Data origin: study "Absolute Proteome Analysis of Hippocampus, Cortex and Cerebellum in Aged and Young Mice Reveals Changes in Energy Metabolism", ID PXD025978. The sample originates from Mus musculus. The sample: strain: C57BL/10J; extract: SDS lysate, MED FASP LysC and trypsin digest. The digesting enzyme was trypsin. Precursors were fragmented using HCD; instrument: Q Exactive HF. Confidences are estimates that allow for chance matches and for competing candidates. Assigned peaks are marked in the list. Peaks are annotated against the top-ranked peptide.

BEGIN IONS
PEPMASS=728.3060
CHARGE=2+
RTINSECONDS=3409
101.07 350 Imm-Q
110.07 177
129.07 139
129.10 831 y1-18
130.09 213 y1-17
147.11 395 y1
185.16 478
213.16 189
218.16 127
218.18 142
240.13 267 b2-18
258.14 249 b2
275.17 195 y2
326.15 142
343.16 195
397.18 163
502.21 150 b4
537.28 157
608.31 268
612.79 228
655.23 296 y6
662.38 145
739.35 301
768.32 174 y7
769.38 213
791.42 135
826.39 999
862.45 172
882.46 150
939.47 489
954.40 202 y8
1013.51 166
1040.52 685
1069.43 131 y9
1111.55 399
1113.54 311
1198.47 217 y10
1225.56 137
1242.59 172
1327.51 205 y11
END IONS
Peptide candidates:
1. KEEDWICCACQK [0.99]
Calculated mass: 1454.5992 Da
Precursor error: -1.2 ppm
Intensity explained: 36%
Backbone bonds with an ion: 8 of 11
Protein: Myelin-associated oligodendrocyte basic protein (Mobp, Q9D2P8)
Residues: 56-67